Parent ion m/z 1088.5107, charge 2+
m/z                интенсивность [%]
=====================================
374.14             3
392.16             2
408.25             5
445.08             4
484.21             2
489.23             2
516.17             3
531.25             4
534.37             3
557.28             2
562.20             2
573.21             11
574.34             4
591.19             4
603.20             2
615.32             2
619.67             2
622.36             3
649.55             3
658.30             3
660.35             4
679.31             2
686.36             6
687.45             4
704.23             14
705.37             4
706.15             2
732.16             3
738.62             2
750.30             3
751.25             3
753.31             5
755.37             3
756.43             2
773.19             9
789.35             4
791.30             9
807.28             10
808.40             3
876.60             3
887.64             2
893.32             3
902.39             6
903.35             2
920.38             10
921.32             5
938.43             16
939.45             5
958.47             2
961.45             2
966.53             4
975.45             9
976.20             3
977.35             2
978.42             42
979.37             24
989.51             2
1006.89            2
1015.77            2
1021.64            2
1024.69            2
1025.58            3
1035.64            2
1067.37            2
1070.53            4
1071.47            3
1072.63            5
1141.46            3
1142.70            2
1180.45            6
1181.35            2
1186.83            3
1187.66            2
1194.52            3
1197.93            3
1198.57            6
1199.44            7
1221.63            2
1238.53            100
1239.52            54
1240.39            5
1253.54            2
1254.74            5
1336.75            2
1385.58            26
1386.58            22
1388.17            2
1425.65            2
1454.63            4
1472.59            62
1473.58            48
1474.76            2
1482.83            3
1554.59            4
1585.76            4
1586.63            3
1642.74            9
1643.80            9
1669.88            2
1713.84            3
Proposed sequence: EFDAAGISFPYPQMDVNFK - 99%
Chemical formula: C101H142N22O30S; Monoisotopic mass: 2174.9983 Da; Intensity explained: 75%; Protein's organism: Escherichia coli; Observed mass: 2175.007 Da; Order taken from the database: E1-A4, P12-Q13, D15-V16, N17-K19
Matched peaks: 1238.53: y10, 1472.59: y12, 1239.52: y10 isotope, 1473.58: y12 isotope, 978.42: y8, 1385.58: y11, 979.37: y8 isotope, 1386.58: y11 isotope, 938.43: b9, 704.23: b7, 573.21: b6-H2O, 920.38: b9-H2O, 1643.80: y14 isotope, 791.30: b8, 773.19: b8-H2O, 1642.74: y14, 686.36: b7-H2O, 1198.57: b11, 1180.45: b11-H2O, 408.25: y3, 921.32: b9-H2O isotope, 753.31: y6, 939.45: b9 isotope, 1585.76: y13, 445.08: b4-H2O, 705.37: b7 isotope, 1554.59: b14, 591.19: b6, 1454.63: y12-H2O, 574.34: b6-H2O isotope, 1586.63: y13 isotope, 622.36: y5, 374.14: b3-H2O, 1713.84: y15, 516.17: b5-H2O, 1141.46: y9, 1181.35: b11-H2O isotope, 489.23: y4-H2O

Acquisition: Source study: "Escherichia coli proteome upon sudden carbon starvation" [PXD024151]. The sample was sourced from Escherichia coli. Sample details: material: cells. Digestion protease: trypsin. The instrument was LTQ Orbitrap Elite, and the fragmentation method was CID. Fragments were measured at unit resolution, so match them within 0.5 m/z.